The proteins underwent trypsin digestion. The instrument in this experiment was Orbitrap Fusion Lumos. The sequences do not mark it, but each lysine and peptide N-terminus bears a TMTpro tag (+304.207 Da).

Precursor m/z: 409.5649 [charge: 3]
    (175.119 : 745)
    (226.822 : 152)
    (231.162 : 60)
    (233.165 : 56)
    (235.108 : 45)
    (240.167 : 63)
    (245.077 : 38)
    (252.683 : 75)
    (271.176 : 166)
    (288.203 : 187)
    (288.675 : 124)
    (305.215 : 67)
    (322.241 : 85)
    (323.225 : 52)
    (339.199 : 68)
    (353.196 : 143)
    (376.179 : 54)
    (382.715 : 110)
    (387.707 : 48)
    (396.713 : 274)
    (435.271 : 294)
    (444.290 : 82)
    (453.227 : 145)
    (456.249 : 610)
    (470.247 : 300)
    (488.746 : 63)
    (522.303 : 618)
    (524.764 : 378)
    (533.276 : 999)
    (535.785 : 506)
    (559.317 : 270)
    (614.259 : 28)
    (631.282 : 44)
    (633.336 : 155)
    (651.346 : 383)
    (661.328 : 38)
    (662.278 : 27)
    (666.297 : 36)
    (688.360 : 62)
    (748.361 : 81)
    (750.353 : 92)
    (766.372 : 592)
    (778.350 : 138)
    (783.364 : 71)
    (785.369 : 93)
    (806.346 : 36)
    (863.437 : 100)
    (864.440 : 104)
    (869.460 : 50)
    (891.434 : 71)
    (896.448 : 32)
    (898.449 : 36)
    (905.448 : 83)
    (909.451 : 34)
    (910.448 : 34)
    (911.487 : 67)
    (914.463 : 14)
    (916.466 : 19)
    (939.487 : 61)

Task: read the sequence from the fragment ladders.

Converting the precursor at m/z 409.5649 (3+) to neutral mass gives 1225.673 Da.

The y ions, taken from the C-terminus, build up from water plus a proton (19.018):
y1 175.119: +156.101 = R
y2 288.203: +113.084 = L/I
y3 435.271: +147.068 = F
y4 522.303: +87.032 = S
y5 651.346: +129.043 = E
y6 766.372: +115.026 = D
Spacing between the final y ion and MH+: 460.31 = R with the terminal +304.21

Peptide: RDESFIR | calculated mass: 1225.674 Da. Note that the steps do not separate L from I.

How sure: 0.99
Fragment ions:
175.119  y1+
231.162  b1++
235.108  internal SF
245.077  internal DE
271.176  y2-NH3+
288.203  y2+
288.675  b2++
305.215  tag ion
353.196  b3++
387.707  b4-H2O++
396.713  b4++
435.271  y3+
470.247  b5++
522.303  y4+
559.317  b2-NH3+
633.336  y5-H2O+
651.346  y5+
688.360  b3-NH3+
748.361  y6-H2O+
766.372  y6+
911.487  a5+
939.487  b5+